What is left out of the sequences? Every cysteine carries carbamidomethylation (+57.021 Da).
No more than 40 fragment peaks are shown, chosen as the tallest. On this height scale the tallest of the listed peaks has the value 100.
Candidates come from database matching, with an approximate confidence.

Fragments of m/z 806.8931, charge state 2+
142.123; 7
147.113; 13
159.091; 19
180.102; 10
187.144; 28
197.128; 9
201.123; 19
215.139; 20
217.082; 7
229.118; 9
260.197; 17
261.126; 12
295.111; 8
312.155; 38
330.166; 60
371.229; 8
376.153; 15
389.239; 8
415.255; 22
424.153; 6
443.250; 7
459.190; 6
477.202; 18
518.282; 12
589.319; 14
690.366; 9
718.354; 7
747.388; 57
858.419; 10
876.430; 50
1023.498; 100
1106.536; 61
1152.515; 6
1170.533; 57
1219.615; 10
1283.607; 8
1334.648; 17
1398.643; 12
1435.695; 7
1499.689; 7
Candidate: ITDIM(+15.99)FEGTAEELK
Posterior probability: 99%
Mods: oxidation on M5 | Chemical formula: C70H113N15O26S | Precursor mass error: +0.9 ppm | Matched intensity: 94% | Bonds covered: 13 of 13 | Source protein: Malonyl CoA-acyl carrier protein transacylase (Fjoh_1730, A5FJ54) | Residues: 42-55 | Organism: Flavobacterium johnsoniae | Measured neutral mass: 1611.772 Da
Marked peaks: y1 at 147.113, a2 at 187.144, b2-H2O at 197.128, internal DI-CO at 201.123, b2 at 215.139, internal TD at 217.082, internal DI at 229.118, y2 at 260.197, internal IM(+15.99) at 261.126, internal M(+15.99)F at 295.111, b3-H2O at 312.155, b3 at 330.166, y3-H2O at 371.229, internal DIM(+15.99) at 376.153, y3 at 389.239, a4 at 415.255, internal M(+15.99)FE at 424.153, b4 at 443.250, internal TDIM(+15.99) at 477.202, y4 at 518.282, y5 at 589.319, y6 at 690.366, y7 at 747.388, y8-H2O at 858.419, y8 at 876.430, y9 at 1023.498, y10-CH4SO at 1106.536, y10-H2O at 1152.515, y10 at 1170.533, y11-CH4SO at 1219.615, y11 at 1283.607, y12-CH4SO at 1334.648, y12 at 1398.643, y13-CH4SO at 1435.695, y13 at 1499.689

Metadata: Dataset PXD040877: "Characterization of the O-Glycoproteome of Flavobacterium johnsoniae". Origin (species): Flavobacterium johnsoniae UW101. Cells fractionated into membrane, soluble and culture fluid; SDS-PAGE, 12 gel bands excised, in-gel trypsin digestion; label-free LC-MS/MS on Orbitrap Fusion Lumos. The sample: strain: UW101; extract: SDS-PAGE gel bands, trypsin digest. Enzymatic digestion was performed using trypsin. Spectrometer: Orbitrap Fusion Lumos.